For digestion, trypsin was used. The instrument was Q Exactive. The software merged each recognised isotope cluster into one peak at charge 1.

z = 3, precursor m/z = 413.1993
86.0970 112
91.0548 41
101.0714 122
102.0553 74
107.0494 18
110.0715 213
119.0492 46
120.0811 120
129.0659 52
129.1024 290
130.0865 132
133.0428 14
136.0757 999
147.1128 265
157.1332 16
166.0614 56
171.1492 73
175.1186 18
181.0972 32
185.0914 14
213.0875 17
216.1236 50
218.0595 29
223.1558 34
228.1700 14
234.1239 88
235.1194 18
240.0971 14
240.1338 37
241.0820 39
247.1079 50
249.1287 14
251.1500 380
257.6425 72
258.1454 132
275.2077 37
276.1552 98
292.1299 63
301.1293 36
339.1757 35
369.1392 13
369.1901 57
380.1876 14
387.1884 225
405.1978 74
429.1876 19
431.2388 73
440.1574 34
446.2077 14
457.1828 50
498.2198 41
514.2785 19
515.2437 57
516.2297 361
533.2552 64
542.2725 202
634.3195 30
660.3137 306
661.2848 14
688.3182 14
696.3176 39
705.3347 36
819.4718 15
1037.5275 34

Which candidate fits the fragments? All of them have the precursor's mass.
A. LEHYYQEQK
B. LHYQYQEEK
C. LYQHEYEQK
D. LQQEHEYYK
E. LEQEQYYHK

B: LHYQYQEEK.

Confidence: high, 99%
Peak annotations:
ion	m/z
imm(L/I)	86.0970
imm(Q)	101.0714
imm(E)	102.0553
imm(H)	110.0715
y1-H2O	129.1024
y1-NH3	130.0865
imm(Y)	136.0757
y1	147.1128
a2	223.1558
b2	251.1500
y2-H2O	258.1454
y2	276.1552
internal-YQ	292.1299
internal-HY	301.1293
y3-H2O	387.1884
y3	405.1978
internal-HYQ	429.1876
a4	514.2785
y4-H2O	515.2437
y4-NH3	516.2297
y4	533.2552
b4	542.2725
y5	696.3176
b5	705.3347